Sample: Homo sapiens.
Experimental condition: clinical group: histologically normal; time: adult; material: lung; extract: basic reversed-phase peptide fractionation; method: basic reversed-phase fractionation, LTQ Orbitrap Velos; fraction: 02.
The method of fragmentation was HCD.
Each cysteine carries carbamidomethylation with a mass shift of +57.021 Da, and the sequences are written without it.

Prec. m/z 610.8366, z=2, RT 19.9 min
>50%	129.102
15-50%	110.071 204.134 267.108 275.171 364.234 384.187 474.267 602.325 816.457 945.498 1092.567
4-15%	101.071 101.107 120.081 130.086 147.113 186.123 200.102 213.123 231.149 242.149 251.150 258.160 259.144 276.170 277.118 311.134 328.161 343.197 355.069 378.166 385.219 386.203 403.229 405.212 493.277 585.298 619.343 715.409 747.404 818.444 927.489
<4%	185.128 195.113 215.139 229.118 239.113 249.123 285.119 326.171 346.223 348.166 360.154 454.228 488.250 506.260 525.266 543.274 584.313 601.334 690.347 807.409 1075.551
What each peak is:
147.113 y1 +K
204.134 y2 +G
275.171 y3 +A
403.229 y4 +Q
474.267 y5 +A
602.325 y6 +Q
715.409 y7 +L
816.457 y8 +T
945.498 y9 +E
1092.567 y10 +F
276.170 b2 +KF
405.212 b3 +E
506.260 b4 +T
619.343 b5 +L
747.404 b6 +Q
818.444 b7 +A
129.102 y1-18
130.086 y1-17
186.123 y2-18
385.219 y4-18
386.203 y4-17
585.298 y6-17
927.489 y9-18
258.160 b2-18
259.144 b2-17
488.250 b4-18
601.334 b5-18
101.107 a1
200.102 int. QA
215.139 int. TL
242.149 int. LQ
249.123 int. FE-28
277.118 int. FE
328.161 int. QAQ
343.197 int. TLQ
360.154 int. FET-18
378.166 int. FET
101.071 immonium Q
120.081 immonium F
Proposed peptides:
#1 KFETLQAQAGK - near certain
Mods: none; Elemental formula: C54H89N15O17; Calculated mass: 1219.6561 Da; Mass error: +2.1 ppm; Intensity explained: 73%; From protein: Keratin, type II cytoskeletal 7 (KRT7, P08729); Position in protein: 286-296; Protein's organism: Homo sapiens; Neutral mass: 1219.659 Da; Order taken from the database: none